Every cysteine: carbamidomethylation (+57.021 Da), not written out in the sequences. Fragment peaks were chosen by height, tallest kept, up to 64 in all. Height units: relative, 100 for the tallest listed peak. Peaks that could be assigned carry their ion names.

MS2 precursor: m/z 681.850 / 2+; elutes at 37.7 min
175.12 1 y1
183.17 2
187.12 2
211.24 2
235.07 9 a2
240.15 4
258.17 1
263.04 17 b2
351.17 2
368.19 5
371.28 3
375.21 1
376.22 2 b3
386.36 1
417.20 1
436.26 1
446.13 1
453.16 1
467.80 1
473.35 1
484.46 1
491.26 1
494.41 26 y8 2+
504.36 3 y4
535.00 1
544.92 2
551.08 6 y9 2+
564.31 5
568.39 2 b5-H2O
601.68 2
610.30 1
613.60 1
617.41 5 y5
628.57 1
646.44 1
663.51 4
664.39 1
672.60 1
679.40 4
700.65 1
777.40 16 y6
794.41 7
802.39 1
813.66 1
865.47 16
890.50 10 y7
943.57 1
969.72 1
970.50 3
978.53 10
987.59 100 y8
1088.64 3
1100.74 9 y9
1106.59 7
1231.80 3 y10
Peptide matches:
1) MMIPLCIETVR (confidence 99%)
Modified residues: only the fixed ones | Molecular formula: C58H103N15O16S3 | Bonds covered: 8 of 10 | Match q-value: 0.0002 | Measured neutral mass: 1361.685 Da | Order not fixed by the main ion series: E8-V10

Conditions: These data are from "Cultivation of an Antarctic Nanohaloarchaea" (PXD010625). Experimental condition: run type: fraction series; organism: Candidatus Nanohaloarchaeum antarcticus with Halorubrum lacusprofundi (enrichment co-culture); material: cells (whole cell protein extract); extract: SDS-PAGE gel slice, in-gel trypsin digest; fraction: gel slice 95-175 kDa. The protease used was trypsin. Spectrometer: Orbitrap Fusion Lumos. Fragment masses are of low resolution, good to about 0.5 m/z.